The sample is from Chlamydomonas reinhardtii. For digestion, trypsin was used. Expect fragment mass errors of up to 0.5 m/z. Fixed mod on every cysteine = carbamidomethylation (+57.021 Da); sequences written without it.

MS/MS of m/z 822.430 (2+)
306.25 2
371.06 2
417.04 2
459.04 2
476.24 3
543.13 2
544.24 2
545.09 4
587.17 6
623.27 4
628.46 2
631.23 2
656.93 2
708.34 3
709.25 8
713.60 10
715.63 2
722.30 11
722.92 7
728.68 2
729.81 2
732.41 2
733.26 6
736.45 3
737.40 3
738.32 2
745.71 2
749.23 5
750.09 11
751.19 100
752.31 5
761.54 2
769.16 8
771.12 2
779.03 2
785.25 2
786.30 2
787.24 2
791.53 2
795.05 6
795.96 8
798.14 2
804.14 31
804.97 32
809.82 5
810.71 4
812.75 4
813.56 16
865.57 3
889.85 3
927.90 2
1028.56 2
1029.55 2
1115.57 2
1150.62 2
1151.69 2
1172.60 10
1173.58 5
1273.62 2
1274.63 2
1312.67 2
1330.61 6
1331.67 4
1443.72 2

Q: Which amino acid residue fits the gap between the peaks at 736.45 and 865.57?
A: The match is glutamate (E): gap 129.12, residue mass 129.04.

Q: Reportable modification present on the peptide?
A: Nope.

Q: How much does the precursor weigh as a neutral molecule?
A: 1642.845 Da. Working: subtract the proton mass 1.00728 from the m/z, then multiply by 2.

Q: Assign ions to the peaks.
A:
476.24 → y4
623.27 → y5 +F
736.45 → y6 +L
865.57 → y7 +E
1028.56 → y8 +Y
1115.57 → y9 +S
1172.60 → y10 +G
1330.61 → y12 +GT
722.30 → y13(2+) +L
1312.67 → y12-H2O
713.60 → y13-H2O(2+)
813.56 → parent-H2O(2+)
1029.55 → y8+i
1173.58 → y10+i
1331.67 → y12+i

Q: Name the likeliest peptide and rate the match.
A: {"SLLGTGSYELFTLDK": 0.99}

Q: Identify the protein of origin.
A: Histone deacetylase interacting domain-containing protein (CHLRE_03g180800v5, A0A2K3DXQ9), residues 961 to 975.

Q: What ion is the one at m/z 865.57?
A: What appears at m/z 865.57 is y7, namely the last 7 residues (ELFTLDK), charge 1+.

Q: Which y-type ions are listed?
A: y4, y5, y6, y7, y8, y9, y10, y12 and y13.

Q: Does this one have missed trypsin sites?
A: None were missed.